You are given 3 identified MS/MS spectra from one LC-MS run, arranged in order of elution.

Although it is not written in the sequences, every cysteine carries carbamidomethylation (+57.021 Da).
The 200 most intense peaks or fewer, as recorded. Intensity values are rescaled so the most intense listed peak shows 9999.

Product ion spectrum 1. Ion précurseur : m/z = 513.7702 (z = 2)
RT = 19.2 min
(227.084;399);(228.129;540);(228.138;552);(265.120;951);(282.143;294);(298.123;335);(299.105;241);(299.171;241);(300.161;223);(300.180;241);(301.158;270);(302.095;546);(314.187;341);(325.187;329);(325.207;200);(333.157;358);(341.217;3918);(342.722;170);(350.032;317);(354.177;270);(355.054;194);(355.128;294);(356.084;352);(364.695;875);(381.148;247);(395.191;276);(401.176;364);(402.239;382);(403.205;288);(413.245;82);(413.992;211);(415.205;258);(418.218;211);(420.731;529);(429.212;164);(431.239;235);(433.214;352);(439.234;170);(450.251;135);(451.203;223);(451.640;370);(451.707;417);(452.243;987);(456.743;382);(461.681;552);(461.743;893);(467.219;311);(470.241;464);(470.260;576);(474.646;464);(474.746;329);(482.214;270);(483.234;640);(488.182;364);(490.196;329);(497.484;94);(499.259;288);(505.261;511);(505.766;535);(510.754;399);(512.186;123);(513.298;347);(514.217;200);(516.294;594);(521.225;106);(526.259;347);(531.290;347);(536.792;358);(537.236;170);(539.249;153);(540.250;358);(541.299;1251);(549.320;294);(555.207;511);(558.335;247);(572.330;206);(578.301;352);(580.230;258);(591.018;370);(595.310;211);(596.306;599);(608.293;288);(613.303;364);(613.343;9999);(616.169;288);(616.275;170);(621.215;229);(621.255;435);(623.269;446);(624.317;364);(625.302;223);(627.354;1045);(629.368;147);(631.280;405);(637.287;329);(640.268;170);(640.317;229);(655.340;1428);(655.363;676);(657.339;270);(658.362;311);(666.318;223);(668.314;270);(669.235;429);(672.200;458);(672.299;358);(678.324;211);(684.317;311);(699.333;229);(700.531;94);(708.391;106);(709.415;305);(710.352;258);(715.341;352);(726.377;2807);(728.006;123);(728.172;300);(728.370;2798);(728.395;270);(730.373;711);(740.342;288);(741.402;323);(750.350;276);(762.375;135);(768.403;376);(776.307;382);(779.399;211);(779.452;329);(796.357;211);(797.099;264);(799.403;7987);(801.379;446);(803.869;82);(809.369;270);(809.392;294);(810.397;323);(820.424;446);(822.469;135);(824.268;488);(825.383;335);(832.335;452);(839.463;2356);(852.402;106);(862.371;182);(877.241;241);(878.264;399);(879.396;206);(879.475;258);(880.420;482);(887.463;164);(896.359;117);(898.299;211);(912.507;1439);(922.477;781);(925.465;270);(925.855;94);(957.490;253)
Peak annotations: y3 +QVR = 402.239, y4 +N = 516.294, y5 +P = 613.343, y6 +D = 728.370, y6++ = 364.695, y7 +A = 799.403, y8 +I = 912.507, y8++ = 456.743, b2 +NI = 228.138, b3 +A = 299.171, b6 +DPN = 625.302, y4-NH3 = 499.259, y5-NH3 = 596.306, y6-H2O = 710.352, b3-NH3 = 282.143, precursor-NH3++ = 505.261, internal-PNQV = 439.234, precursor-NH3++ M+1 = 505.766
Best candidate: NIADPNQVR
Certainty: confident, 99%
Another precursor seems to contribute: GELANAEPPK (2+), giving y3 = 341.217, y4 = 470.260, y5 = 541.299, y6 = 655.340, y7 = 726.377, y8 = 839.463

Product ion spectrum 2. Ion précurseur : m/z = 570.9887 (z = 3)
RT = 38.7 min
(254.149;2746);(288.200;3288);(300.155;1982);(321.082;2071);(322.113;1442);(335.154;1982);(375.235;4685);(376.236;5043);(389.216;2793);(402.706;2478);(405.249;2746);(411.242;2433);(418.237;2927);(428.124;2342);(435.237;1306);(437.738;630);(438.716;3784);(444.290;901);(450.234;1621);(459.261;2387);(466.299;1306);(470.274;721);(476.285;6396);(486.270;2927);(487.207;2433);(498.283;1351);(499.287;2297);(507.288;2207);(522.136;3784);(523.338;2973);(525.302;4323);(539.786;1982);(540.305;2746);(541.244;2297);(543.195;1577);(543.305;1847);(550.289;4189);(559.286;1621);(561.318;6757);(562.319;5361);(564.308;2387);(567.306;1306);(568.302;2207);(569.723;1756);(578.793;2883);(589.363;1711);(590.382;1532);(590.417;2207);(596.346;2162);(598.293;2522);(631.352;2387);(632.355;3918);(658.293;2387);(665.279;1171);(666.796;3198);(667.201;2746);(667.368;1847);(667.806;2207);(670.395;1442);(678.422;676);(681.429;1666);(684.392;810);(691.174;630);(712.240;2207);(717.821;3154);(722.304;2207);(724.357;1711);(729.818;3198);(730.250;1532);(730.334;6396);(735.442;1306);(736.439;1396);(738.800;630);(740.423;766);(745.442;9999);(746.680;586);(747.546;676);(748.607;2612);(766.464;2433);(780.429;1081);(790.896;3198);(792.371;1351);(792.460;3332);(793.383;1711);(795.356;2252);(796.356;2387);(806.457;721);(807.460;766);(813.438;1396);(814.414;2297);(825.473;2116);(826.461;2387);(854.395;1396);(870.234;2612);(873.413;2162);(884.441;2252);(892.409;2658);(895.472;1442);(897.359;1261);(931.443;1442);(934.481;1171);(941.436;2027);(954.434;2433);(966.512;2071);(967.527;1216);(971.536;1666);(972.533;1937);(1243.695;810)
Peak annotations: y2 +LR = 288.200, y3 +S = 375.235, y4 +W = 561.318, y5 +A = 632.355, y6 +L = 745.442, y7++ +E = 437.738, y8 +P = 971.536, y8++ = 486.270, y9++ +Q = 550.289, b7 = 740.423, b9 +PE = 966.512, b10++ +L = 540.305, y4-H2O = 543.305, b11-NH3++ = 567.306, y8 M+1 = 972.533
Best candidate: AGEILKQPELAWSLR
Certainty: confident, 99%

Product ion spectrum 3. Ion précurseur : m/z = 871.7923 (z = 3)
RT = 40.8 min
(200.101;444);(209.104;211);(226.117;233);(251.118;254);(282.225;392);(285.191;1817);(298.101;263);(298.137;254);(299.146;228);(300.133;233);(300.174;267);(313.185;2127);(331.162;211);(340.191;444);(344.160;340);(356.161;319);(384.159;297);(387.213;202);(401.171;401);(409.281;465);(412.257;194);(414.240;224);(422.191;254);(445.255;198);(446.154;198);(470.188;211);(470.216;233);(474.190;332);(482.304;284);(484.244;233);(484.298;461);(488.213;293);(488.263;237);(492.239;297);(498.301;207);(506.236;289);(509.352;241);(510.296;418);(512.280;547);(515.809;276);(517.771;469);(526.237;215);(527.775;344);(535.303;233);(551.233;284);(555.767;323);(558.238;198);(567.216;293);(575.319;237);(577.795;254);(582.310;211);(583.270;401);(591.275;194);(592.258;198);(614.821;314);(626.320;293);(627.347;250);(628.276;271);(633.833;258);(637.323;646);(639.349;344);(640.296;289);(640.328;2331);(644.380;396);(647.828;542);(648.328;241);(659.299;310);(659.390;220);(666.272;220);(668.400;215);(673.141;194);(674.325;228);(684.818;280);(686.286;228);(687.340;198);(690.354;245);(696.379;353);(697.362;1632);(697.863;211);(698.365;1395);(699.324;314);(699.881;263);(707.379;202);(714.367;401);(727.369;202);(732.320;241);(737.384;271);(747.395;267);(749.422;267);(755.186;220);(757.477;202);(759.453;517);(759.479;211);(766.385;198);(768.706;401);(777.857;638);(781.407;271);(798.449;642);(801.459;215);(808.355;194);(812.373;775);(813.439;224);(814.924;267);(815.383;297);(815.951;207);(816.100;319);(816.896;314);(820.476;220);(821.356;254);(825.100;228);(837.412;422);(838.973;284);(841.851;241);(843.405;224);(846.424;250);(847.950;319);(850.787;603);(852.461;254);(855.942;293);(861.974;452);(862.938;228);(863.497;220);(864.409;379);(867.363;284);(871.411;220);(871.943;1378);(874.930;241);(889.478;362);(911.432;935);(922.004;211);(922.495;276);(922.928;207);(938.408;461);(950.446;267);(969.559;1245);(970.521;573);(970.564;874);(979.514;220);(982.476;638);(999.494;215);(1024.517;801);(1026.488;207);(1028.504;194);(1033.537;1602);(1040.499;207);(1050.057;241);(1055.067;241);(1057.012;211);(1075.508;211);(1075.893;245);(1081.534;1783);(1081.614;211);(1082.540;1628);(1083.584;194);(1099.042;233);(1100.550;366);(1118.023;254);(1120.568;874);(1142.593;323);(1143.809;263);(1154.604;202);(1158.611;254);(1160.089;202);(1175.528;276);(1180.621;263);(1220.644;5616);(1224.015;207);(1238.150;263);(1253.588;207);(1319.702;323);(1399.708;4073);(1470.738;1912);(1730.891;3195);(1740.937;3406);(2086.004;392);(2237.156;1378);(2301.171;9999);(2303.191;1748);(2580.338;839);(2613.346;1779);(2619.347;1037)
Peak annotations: y5 = 640.328, y7 +GD = 812.373, y8 +V = 911.432, y9 +L = 1024.517, y11 +PV = 1220.644, y12 +V = 1319.702, y17++ = 922.004, y18++ +D = 979.514, y21 +PVM[Oxidation] = 2301.171, b3 +AAG = 200.101, b4 +L = 313.185, b12++ = 591.275, b13++ +I = 647.828, b14++ +V = 697.362, y4-NH3 = 526.237, y18-H2O++ = 970.521, y21-NH3++ = 1142.593, b11-H2O = 1026.488, a4 = 285.191, precursor = 2613.346, internal-PVM[Oxidation] = 344.160, internal-IVPV = 409.281, b13++ M+1 = 648.328, b14++ M+1 = 697.863
Best candidate: AAGLPVM[Oxidation]DSVSHIVPVLVGDPVHCK
Certainty: probable, 90%

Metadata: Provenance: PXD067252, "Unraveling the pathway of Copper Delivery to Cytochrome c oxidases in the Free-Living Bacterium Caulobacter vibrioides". Derived from Caulobacter vibrioides NA1000. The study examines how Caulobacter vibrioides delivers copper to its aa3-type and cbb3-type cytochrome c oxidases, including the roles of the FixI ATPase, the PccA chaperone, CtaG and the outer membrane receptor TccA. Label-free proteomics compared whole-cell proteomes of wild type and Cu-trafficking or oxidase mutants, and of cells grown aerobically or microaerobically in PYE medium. Sample details: strain: NA1000; material: whole cells. Protein digestion was performed with trypsin. The instrument used was timsTOF Pro.